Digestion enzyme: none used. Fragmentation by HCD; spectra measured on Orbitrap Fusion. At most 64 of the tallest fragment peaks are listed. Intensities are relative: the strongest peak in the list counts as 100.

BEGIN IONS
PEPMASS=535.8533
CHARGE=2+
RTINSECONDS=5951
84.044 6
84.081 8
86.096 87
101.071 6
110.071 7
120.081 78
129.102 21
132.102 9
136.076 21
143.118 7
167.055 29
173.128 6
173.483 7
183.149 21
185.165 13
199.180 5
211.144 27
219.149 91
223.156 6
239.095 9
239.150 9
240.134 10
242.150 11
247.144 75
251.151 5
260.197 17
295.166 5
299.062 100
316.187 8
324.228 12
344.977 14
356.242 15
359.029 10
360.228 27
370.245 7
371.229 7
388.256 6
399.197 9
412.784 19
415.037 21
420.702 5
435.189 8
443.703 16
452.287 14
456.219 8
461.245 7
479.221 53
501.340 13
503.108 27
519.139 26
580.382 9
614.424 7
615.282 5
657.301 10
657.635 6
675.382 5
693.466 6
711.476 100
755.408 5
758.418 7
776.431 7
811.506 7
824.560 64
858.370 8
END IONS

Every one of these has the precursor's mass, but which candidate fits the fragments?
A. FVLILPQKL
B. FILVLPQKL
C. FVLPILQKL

It is C, FVLPILQKL. Matched b and y fragment ions: 10 for A, 4 for B and 12 for C.

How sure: 99%
Interpreted peaks: y1 132.102; y2 260.197; y3 388.256; y4 501.340; y5 614.424; y6 711.476; y6^2+ 356.242; y7 824.560; y7^2+ 412.784; b2 247.144; b3 360.228; b7 811.506; y3-H2O 370.245; y3-NH3 371.229; a2 219.149; internal-LP-CO 183.149; internal-LP 211.144; internal-LQ 242.150; internal-LPI 324.228; internal-PILQ 452.287; internal-PILQK 580.382; immonium Q-NH3 84.044; immonium K-NH3 84.081; immonium L/I 86.096; immonium Q 101.071; immonium F 120.081